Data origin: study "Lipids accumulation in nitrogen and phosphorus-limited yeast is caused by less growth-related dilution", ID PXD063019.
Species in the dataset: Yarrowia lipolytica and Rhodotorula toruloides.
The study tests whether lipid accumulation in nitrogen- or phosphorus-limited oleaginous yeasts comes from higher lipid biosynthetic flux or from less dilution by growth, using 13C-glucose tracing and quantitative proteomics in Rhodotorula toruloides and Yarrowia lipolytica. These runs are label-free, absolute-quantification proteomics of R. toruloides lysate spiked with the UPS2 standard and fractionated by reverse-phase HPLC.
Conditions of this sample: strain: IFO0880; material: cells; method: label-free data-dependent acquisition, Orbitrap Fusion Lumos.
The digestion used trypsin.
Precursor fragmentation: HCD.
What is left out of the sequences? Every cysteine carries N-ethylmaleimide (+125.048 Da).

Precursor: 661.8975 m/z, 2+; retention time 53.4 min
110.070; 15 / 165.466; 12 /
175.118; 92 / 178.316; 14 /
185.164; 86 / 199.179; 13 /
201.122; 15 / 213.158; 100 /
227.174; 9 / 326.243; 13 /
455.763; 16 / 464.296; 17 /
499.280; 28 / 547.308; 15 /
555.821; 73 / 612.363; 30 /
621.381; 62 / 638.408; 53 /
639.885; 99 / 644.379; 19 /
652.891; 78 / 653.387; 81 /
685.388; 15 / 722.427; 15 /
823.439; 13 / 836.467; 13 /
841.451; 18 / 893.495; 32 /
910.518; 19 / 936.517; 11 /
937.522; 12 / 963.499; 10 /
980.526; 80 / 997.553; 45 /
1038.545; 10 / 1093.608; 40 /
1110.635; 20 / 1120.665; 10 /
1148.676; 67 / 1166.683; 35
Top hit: VLISGNTPPLRR
Estimated confidence: very strong, 99%
Competing matches: n/a
Mods: none
Calculated mass: 1321.7830 Da
Explained intensity: 80%
Bond coverage: 6 of 11
Neutral mass: 1321.780 Da
Peptide ends: one end was not made by the enzyme
Labelled peaks:
110.070; 15 ? / 165.466; 12 ? /
175.118; 92 y1+ / 178.316; 14 ? /
185.164; 86 a2+ / 199.179; 13 internal-LI-CO /
201.122; 15 internal-IS / 213.158; 100 b2+ /
227.174; 9 internal-LI / 326.243; 13 b3+ /
455.763; 16 y8++ / 464.296; 17 internal-PPLR /
499.280; 28 y9++ / 547.308; 15 y10-NH3++ /
555.821; 73 y10++ / 612.363; 30 y11++ /
621.381; 62 y5-NH3+ / 638.408; 53 y5+ /
639.885; 99 ? / 644.379; 19 ? /
652.891; 78 precursor-H2O++ / 653.387; 81 precursor-NH3++ /
685.388; 15 b7+ / 722.427; 15 y6-NH3+ /
823.439; 13 ? / 836.467; 13 y7-NH3+ /
841.451; 18 ? / 893.495; 32 y8-NH3+ /
910.518; 19 y8+ / 936.517; 11 ? /
937.522; 12 ? / 963.499; 10 ? /
980.526; 80 y9-NH3+ / 997.553; 45 y9+ /
1038.545; 10 ? / 1093.608; 40 y10-NH3+ /
1110.635; 20 y10+ / 1120.665; 10 ? /
1148.676; 67 b11+ / 1166.683; 35 ?